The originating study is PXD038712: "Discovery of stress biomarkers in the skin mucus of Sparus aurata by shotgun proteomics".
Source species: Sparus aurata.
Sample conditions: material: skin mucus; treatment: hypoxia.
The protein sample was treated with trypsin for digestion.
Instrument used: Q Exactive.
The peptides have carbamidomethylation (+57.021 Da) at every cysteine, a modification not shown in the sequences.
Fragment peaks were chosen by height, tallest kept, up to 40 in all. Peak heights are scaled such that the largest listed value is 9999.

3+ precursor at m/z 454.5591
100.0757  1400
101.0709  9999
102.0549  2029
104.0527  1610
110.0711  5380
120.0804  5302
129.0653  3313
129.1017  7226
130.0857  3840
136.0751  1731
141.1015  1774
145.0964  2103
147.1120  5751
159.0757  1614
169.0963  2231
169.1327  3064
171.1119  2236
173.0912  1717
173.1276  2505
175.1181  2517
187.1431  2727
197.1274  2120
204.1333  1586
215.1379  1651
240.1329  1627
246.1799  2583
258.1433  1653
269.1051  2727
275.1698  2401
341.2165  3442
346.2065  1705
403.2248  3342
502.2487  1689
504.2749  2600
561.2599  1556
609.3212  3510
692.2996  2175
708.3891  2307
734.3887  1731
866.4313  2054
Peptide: GAVMHSFQSAAQK
Conf.: near certain, 99%
Mods: none
Precursor mass error: -0.2 ppm
Matched intensity: 54%
Backbone bonds with an ion: 7 of 12
Species: Sparus aurata
Observed mass: 1360.655 Da
Residues whose order the peaks leave open: G1-A2, V3-M4, S6-Q8, S9-A10
What each peak is: 101.0709 a2, 129.1017 y1-H2O, 147.1120 y1, 110.0711 Imm-H, 120.0804 Imm-F, 130.0857 y1-NH3, 129.0653 b2, 269.1051 int. MH, 504.2749 y5, 275.1698 y2, 171.1119 int. AV, 866.4313 y8, 346.2065 y3, 502.2487 y9++, 258.1433 y2-NH3, 159.0757 int. SA, 104.0527 Imm-M